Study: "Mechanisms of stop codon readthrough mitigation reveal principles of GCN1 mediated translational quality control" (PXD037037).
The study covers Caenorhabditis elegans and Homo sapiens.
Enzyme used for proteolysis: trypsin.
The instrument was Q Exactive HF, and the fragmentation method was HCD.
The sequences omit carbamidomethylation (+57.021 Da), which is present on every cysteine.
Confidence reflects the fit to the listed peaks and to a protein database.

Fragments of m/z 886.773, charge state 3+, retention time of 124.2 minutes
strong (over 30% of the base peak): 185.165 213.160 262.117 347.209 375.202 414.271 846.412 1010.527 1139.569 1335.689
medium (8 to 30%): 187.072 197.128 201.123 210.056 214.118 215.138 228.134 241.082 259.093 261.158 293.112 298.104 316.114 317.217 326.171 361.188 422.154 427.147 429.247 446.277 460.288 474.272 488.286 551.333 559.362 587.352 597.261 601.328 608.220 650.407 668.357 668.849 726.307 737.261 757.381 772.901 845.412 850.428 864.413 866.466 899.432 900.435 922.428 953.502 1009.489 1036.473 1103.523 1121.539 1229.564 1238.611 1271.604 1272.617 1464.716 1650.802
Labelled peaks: y3 = 317.217, y4 = 414.271, y5 = 551.333, y6 = 650.407, y8 = 866.466, y9 = 953.502, y10 = 1010.527, y11 = 1139.569, y13 = 1335.689, y13^2+ = 668.357, y14 = 1464.716, y16 = 1650.802, y19^2+ = 1036.473, b2 = 213.160, b5 = 474.272, b6 = 587.352, y11-18 = 1121.539, y24-17^2+ = 1271.604, a2 = 185.165, a5 = 446.277, a6 = 559.362, internal EG = 187.072, internal PV = 197.128, internal LGG = 228.134, internal EE-18 = 241.082, internal EE = 259.093, internal FI = 261.158, internal GGF = 262.117, internal YE = 293.112, internal EEG-18 = 298.104, internal EEG = 316.114, internal EPV = 326.171, internal LGGF = 375.202, internal YEE = 422.154
Putative IDs:
- VLGGFIYEEGEEPVEGSSEVHPGLK, probability 99%
Modifications: none | Matched intensity: 68% | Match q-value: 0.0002 | From protein: Major sperm protein (tag-267, Q23205) | Position in protein: 131-155 | Taxon: Caenorhabditis elegans | Neutral mass: 2657.297 Da | Order not shown by the fragments: V1-L2, G3-F5, Y7-E9, G10-E11, P13-V14, S18-E19, G23-K25